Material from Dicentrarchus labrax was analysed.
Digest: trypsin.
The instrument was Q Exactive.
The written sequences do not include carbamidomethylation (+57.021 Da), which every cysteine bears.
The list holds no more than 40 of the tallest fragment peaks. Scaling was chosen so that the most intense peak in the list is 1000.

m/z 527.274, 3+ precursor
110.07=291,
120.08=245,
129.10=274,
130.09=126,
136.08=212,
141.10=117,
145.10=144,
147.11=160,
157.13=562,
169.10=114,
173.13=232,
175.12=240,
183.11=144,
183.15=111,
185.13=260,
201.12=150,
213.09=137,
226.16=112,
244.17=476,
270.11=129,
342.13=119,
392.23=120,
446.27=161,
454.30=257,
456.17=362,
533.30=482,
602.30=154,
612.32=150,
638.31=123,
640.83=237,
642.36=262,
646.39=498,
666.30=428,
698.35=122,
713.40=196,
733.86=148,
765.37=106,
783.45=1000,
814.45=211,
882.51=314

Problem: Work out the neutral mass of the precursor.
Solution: Multiplying (m/z − 1.00728) by 3 gives a neutral mass of 1578.800 Da.

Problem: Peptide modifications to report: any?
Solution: No, none.

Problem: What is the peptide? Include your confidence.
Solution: IADGPDEVHLSSIAR
Match confidence: 99%
Alternative assignments: nothing close

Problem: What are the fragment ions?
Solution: 175.12 [y1] | 446.27 [y4] | 533.30 [y5] | 646.39 [y6] | 783.45 [y7] | 392.23 [y7^2] | 882.51 [y8] | 612.32 [y11^2] | 640.83 [y12^2] | 698.35 [y13^2] | 733.86 [y14^2] | 185.13 [b2] | 157.13 [a2] | 173.13 [internal LS-CO] | 183.11 [internal LS-H2O] | 201.12 [internal LS] | 213.09 [internal PD] | 270.11 [internal DGP] | 342.13 [internal PDE] | 110.07 [imm(H)]

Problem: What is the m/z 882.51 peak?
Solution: You are looking at y8 at m/z 882.51, which corresponds to the last 8 residues (VHLSSIAR), charge 1+.

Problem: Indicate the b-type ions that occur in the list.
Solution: b2.

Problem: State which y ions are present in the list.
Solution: y1, y4, y5, y6, y7, y8, y11, y12, y13 and y14.